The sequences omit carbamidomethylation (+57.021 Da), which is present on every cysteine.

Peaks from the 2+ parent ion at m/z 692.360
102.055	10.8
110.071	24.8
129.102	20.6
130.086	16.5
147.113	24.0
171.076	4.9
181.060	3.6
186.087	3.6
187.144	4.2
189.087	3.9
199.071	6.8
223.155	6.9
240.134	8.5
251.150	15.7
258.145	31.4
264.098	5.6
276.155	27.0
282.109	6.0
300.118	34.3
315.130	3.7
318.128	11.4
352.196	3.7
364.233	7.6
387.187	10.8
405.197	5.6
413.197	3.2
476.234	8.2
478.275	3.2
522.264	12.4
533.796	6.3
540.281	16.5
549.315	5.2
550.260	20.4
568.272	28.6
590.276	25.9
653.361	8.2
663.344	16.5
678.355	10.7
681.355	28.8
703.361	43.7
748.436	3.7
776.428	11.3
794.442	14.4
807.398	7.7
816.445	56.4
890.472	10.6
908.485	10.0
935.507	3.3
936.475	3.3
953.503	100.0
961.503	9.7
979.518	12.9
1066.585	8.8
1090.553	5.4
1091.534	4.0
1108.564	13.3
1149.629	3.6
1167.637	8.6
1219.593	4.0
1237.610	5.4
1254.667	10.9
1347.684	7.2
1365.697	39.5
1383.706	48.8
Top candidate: ESTLHLINAEEK
Confidence: 99%
PTMs: none | Monoisotopic mass: 1382.7042 Da | Bonds covered: 11 of 11 | Precursor neutral mass: 1382.705 Da | Order not shown by the fragments: none
Assigned peaks: 102.055 [a1+], 110.071 [imm(H)], 129.102 [y1-H2O+], 130.086 [y1-NH3+], 147.113 [y1+], 186.087 [internal-NA], 189.087 [a2+], 199.071 [b2-H2O+], 223.155 [internal-LH-CO], 251.150 [internal-LH], 258.145 [y2-H2O+], 276.155 [y2+], 300.118 [b3-H2O+], 315.130 [internal-NAE], 318.128 [b3+], 352.196 [internal-TLH], 364.233 [internal-LHL], 387.187 [y3-H2O+], 405.197 [y3+], 476.234 [y4+], 478.275 [internal-HLIN], 533.796 [y9++], 550.260 [b5-H2O+], 568.272 [b5+], 590.276 [y5+], 653.361 [a6+], 663.344 [b6-H2O+], 681.355 [b6+], 703.361 [y6+], 776.428 [b7-H2O+], 794.442 [b7+], 816.445 [y7+], 890.472 [b8-H2O+], 908.485 [b8+], 936.475 [y8-NH3+], 953.503 [y8+], 961.503 [b9-H2O+], 979.518 [b9+], 1066.585 [y9+], 1090.553 [b10-H2O+], 1091.534 [b10-NH3+], 1108.564 [b10+], 1149.629 [y10-H2O+], 1167.637 [y10+], 1219.593 [b11-H2O+], 1237.610 [b11+], 1254.667 [y11+], 1383.706 [p+]

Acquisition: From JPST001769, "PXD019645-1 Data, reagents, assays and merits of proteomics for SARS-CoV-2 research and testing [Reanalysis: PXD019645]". The protease here was trypsin. The instrument in this experiment was Orbitrap Fusion Lumos.